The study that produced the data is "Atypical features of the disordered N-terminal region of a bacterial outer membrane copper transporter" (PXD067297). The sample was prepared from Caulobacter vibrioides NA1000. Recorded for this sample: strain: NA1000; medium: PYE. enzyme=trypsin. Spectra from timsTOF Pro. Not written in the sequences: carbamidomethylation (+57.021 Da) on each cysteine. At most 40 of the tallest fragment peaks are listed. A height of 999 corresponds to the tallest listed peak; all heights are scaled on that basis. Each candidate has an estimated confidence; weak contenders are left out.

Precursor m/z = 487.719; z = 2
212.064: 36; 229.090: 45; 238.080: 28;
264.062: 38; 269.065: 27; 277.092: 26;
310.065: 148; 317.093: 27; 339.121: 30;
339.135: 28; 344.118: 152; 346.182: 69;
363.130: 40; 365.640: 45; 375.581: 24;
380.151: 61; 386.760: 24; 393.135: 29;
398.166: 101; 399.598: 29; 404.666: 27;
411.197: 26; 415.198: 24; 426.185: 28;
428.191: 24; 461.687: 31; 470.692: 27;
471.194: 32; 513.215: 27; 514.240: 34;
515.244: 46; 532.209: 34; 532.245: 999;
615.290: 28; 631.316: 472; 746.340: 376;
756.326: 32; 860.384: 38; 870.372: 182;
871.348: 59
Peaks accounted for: y3 = 346.182 | y5 = 532.245 | y6 = 631.316 | y7 = 746.340 | y8 = 860.384 | b2 = 229.090 | b3 = 344.118 | y5-H2O = 514.240 | b2-NH3 = 212.064
Top candidate: NNDVGENGR
Reliability: very high, 99%
Could also be: nothing close
Molecular formula: C36H59N15O17 | Share of listed intensity explained: 63% | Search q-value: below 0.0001 | Measured neutral mass: 973.423 Da